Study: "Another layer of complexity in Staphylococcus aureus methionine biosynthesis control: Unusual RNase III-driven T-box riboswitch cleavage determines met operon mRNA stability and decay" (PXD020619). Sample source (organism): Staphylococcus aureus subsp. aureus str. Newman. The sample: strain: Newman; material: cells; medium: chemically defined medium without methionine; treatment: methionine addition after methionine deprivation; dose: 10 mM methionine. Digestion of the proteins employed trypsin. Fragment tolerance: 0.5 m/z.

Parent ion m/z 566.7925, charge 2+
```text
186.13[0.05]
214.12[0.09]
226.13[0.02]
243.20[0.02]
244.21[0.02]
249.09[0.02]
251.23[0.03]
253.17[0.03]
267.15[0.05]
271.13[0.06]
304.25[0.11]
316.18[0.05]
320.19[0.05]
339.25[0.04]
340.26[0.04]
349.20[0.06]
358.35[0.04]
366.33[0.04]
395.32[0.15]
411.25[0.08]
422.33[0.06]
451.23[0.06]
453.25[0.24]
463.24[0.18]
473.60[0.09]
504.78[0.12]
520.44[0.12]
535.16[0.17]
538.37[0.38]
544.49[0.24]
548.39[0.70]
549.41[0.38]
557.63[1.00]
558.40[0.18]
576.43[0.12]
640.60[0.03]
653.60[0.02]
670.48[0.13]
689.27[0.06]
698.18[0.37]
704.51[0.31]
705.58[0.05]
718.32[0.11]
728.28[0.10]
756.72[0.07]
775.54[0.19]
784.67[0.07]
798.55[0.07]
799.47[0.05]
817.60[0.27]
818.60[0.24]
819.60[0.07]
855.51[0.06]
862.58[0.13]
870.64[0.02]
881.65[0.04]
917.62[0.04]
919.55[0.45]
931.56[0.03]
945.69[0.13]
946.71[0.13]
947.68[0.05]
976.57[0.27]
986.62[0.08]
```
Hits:
1. [+57.0215]-VGGSAQINAMK [0.85]
2. anything else [0.15]
Calculated monoisotopic mass: 1131.5706 Da
Precursor error: -0.2 ppm
Intensity explained: 38%
Bonds covered: 10 of 10
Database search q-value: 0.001
Protein: ATP synthase subunit alpha (atpA, A6QIU9)
Residues: 366-376
Residues the ladder does not order: none
Fragment matches: 214.12 -> b2; 243.20 -> a3; 253.17 -> b3-H2O; 271.13 -> b3; 349.20 -> y3; 358.35 -> b4; 411.25 -> b5-H2O; 463.24 -> y4; 557.63 -> precursor-H2O(2+); 576.43 -> y5; 670.48 -> b7; 704.51 -> y6; 705.58 -> y6 iso1; 775.54 -> y7; 855.51 -> b9; 862.58 -> y8; 919.55 -> y9; 976.57 -> y10; 986.62 -> b10